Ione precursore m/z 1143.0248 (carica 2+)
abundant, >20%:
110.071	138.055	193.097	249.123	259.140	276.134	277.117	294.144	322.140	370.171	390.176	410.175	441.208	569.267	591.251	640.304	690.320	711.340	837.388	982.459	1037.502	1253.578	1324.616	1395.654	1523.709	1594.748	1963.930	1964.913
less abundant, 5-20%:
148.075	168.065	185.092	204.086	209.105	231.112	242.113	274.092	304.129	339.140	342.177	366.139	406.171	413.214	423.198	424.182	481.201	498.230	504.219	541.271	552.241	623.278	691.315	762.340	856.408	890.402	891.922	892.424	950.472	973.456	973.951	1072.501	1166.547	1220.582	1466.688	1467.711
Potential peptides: {"(+57.02)-YTPSGQAGAAASESLFVSNHAY": "70%"}
Matched peaks: y3+ (390.176), y4+ (504.219), y5+ (591.251), y6+ (690.320), y7+ (837.388), y8+ (950.472), y9+ (1037.502), y10+ (1166.547), y11+ (1253.578), y12+ (1324.616), y13+ (1395.654), y14+ (1466.688), y15+ (1523.709), y16+ (1594.748), y20++ (982.459), b2+ (322.140), b7+ (762.340), b9+ (890.402), y20-H2O++ (973.456), y20-NH3++ (973.951), b2-H2O+ (304.129), a1+ (193.097), a2+ (294.144), internal-PS (185.092), internal-HA (209.105), internal-PSG (242.113), internal-SNH (339.140), internal-PSGQ (370.171), internal-SNHA (410.175), internal-PSGQA (441.208), internal-PSGQAG (498.230), H immonium (110.071)

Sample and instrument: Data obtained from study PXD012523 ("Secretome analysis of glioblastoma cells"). The origin of the sample is Homo sapiens. Conditions of this sample: strain: LN308 glioblastoma cell line; material: conditioned medium (secretome); medium: serum-free DMEM; extract: ethanol-precipitated proteins, tryptic digest. The digesting enzyme was trypsin. Instrument used: Q Exactive. Fragmentation used: HCD.